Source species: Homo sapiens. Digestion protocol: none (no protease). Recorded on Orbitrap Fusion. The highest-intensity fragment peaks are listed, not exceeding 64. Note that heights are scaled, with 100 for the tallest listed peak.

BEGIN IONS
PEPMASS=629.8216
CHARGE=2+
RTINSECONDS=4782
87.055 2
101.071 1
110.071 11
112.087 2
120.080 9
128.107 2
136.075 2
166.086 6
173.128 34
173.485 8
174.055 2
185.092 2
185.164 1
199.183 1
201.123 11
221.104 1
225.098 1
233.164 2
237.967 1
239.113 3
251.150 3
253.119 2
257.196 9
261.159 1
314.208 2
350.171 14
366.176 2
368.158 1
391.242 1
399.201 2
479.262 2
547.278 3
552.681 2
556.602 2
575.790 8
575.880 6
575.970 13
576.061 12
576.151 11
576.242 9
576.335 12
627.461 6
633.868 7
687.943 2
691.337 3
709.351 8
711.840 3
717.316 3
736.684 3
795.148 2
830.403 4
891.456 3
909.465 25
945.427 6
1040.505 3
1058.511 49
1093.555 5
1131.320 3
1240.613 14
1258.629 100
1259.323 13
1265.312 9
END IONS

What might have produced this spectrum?
SILDIHTEPSF, confident

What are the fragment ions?
parent at 1258.63; y9 at 1058.51; a2 at 173.13; b8 at 909.47; y3 at 350.17; b2 at 201.12; imm(H) at 110.07; imm(F) at 120.08; y8 at 945.43; y1 at 166.09; b10 at 1093.56; y7 at 830.40; y9-18 at 1040.51; b8-18 at 891.46; y6 at 717.32; b10(2+) at 547.28; b3 at 314.21; int LDIH at 479.26; int DIH at 366.18; y2 at 253.12; int HTE at 368.16